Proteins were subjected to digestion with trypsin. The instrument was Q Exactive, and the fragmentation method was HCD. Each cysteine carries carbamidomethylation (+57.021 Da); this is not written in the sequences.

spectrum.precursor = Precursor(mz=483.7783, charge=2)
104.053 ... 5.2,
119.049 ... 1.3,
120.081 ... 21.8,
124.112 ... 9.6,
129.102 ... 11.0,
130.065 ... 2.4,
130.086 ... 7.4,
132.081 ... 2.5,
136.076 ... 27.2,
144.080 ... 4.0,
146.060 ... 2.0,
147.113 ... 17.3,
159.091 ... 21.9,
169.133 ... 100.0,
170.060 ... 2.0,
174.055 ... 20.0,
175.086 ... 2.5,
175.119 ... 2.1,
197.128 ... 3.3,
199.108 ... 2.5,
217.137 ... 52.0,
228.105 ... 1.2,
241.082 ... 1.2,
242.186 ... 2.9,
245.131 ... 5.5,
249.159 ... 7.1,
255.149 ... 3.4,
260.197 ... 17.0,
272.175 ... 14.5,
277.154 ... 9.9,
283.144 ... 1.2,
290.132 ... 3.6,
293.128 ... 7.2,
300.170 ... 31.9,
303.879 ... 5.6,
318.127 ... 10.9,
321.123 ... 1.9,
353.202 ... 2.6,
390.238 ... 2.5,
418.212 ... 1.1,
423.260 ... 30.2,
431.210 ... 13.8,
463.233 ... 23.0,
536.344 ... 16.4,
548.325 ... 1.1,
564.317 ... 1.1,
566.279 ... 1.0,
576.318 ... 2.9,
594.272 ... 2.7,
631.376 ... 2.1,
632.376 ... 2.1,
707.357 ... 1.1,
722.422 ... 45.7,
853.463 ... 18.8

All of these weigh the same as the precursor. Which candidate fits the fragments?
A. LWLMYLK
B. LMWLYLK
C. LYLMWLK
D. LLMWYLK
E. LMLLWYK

It is B, LMWLYLK. A count of matched b and y ions gives 6 for A, 9 for B, 6 for C, 5 for D and 4 for E.

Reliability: secure, 99%
Assigned peaks: 217.137 (a2), 722.422 (y5), 300.170 (internal WL), 423.260 (y3), 136.076 (Imm-Y), 463.233 (internal WLY), 159.091 (Imm-W), 853.463 (y6), 147.113 (y1), 260.197 (y2), 536.344 (y4), 272.175 (internal WL-CO), 431.210 (b3), 129.102 (y1-H2O), 318.127 (internal MW), 277.154 (internal LY), 130.086 (y1-NH3), 249.159 (internal LY-CO), 245.131 (b2), 104.053 (Imm-M), 290.132 (internal MW-CO), 576.318 (internal WLYL), 242.186 (y2-H2O), 594.272 (internal MWLY), 353.202 (y5-NH3(2+)), 390.238 (internal LYL), 707.357 (b5)